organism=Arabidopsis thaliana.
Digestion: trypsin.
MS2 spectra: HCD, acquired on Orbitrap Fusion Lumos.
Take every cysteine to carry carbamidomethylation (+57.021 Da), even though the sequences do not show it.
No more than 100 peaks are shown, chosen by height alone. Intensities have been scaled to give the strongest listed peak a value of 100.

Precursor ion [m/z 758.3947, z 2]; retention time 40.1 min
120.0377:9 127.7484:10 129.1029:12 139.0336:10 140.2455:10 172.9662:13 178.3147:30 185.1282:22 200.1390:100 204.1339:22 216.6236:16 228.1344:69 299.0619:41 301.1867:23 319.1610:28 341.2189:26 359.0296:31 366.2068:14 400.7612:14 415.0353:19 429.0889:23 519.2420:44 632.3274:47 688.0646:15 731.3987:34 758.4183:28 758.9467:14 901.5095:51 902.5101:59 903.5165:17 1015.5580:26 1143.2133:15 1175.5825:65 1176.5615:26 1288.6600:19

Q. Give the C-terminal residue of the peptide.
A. The residue is lysine (K).

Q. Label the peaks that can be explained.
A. y(2) at 204.1339; y(3) at 319.1610; y(5) at 519.2420; y(6) at 632.3274; y(7) at 731.3987; y(7)(2+) at 366.2068; y(9) at 901.5095; y(10) at 1015.5580; y(11) at 1175.5825; y(12) at 1288.6600; b(2) at 228.1344; b(3) at 341.2189; y(1)-H2O at 129.1029; a(2) at 200.1390; int LA at 185.1282; y(9) 13C at 902.5101; y(9) 13C2 at 903.5165

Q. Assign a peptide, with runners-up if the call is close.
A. NLICNGLVLAEDGK (firm, 99%)

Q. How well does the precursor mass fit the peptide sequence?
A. Using the theoretical m/z of 758.3954, one obtains an error of -0.9 ppm.

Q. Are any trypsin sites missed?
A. No missed cleavages.